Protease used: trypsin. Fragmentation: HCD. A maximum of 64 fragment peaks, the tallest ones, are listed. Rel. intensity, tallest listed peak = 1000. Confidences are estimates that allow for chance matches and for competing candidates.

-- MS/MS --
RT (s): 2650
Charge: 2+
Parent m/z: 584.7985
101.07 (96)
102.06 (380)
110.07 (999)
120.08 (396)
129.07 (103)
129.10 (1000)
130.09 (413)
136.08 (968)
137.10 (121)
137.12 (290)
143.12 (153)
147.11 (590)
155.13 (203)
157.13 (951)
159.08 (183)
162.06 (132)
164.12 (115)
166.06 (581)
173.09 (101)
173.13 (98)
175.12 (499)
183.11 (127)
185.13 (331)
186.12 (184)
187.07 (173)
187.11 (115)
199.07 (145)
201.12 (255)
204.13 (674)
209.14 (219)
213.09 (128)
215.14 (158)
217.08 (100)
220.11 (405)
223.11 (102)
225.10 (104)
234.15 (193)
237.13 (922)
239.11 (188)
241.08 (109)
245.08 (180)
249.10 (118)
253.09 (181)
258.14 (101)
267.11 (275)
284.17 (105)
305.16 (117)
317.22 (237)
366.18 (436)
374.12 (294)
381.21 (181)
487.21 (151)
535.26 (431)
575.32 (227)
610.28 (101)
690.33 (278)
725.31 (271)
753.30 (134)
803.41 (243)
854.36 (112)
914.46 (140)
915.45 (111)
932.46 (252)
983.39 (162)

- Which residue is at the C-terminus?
  The residue is lysine (K).

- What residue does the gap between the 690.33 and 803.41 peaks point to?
  It works out to 113.08, which fits leucine or isoleucine (L/I) (residue mass 113.08).

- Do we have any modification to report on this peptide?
  Yes. The peptide carries the following: deamidation on N5.

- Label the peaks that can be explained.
  m/z 129.10: y1-H2O
m/z 110.07: H immonium
m/z 237.13: b2
m/z 204.13: y2
m/z 147.11: y1
m/z 366.18: b3
m/z 535.26: y9²⁺
m/z 130.09: y1-NH3
m/z 102.06: E immonium
m/z 374.12: internal-N[Deamidated]EE
m/z 690.33: y6
m/z 932.46: y8
m/z 803.41: y7
m/z 317.22: y3
m/z 209.14: a2
m/z 186.12: y2-H2O
m/z 487.21: internal-ELN[Deamidated]E
m/z 187.11: y2-NH3

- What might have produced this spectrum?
  VHELN[Deamidated]EEIGK
Posterior probability: 99%

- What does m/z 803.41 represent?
  You are looking at y7 at m/z 803.41, which corresponds to the last 7 residues (LNEEIGK), charge 1+.

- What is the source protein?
  Putative RNA-binding protein Luc7-like 1 (LUC7L, Q9NQ29), residues 126 to 135; the same sequence is also encoded elsewhere (other genes: 1).

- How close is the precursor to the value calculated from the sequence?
  Against the calculated m/z of 584.7959, the error is +4.5 ppm.